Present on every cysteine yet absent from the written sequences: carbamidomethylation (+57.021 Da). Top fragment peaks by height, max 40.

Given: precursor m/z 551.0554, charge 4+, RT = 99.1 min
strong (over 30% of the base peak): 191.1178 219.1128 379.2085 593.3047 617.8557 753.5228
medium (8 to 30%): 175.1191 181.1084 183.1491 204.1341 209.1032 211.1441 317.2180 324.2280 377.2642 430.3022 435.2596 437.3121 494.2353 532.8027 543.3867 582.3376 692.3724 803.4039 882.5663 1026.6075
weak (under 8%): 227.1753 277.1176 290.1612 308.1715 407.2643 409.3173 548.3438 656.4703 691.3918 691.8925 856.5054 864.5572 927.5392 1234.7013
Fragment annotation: 175.12: y1+, 181.11: a2+, 209.10: b2+, 290.16: b3-H2O+, 308.17: b3+, 379.21: b4+, 532.80: b10++, 582.34: b11++, 617.86: b12++, 691.39: y6+, 803.40: y7-NH3+, 1234.70: b12+
Candidate: HAVAFVRPVSVAFEVVNGFR 90%
Modifications: none | Chemical formula: C103H157N29O25 | Calculated mass: 2200.1905 Da | Matched intensity: 26% | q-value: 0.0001 | From protein: Thiol protease aleurain-like (KK1_004115, A0A151SSL6) | Precursor neutral mass: 2200.192 Da

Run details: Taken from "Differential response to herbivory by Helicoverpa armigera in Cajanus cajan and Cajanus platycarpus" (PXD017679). The sample originates from Cajanus cajan. Sample conditions: material: leaf. Protease: trypsin. Instrument for these spectra: Q Exactive HF.